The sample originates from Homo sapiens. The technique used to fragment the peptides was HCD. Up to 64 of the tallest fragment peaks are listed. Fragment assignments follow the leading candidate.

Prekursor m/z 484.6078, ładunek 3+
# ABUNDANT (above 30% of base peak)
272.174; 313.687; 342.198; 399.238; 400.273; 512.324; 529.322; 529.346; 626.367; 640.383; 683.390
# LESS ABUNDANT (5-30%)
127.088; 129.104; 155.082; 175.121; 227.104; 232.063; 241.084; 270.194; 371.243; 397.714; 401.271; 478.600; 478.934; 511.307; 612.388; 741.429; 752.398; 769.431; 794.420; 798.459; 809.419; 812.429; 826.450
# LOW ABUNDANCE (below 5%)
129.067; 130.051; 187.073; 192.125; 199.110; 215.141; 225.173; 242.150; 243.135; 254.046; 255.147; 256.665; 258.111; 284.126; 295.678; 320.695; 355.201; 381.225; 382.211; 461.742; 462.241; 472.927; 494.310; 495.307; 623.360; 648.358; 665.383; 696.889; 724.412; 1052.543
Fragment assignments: y1 175.121; y2 272.174; y3 400.273; y5 626.367; y5^2 313.687; y6 683.390; y6^2 342.198; y7 812.429; y11^2 648.358; b2 270.194; b3 399.238; b4 512.324; b4^2 256.665; b5 640.383; b5^2 320.695; b6 769.431; b7 826.450; b9 1052.543; y2-NH3 255.147; y3-NH3^2 192.125; y4-H2O 511.307; y6-H2O 665.383; y7-H2O 794.420; y7-H2O^2 397.714; y8-H2O^2 461.742; y8-NH3^2 462.241; b2-NH3^2 127.088; b3-H2O 381.225; b3-NH3 382.211; b4-H2O 494.310; b5-NH3 623.360; b6-NH3 752.398; b7-NH3 809.419; a3 371.243; a5 612.388; a6 741.429; a7 798.459; precursor-H2O^3 478.600; precursor-NH3^3 478.934; internal GP 155.082; internal EG 187.073; internal PE-CO 199.110; internal LE-CO 215.141; internal PE 227.104; internal LQ 242.150; internal LE 243.135; internal QE 258.111; internal EGP 284.126; internal PEK 355.201
Plausible peptides: {"RLELQEGPEKPR": "99%"}
Mods: none
Formula: C62H106N20O20
Explained intensity: 87%
Backbone bonds with an ion: 10 of 11
Source protein: Docking protein 2 (DOK2, O60496)
Position in protein: 40-51
Taxon: Homo sapiens
Measured neutral mass: 1450.802 Da
Order not fixed by the main ion series: P8-E9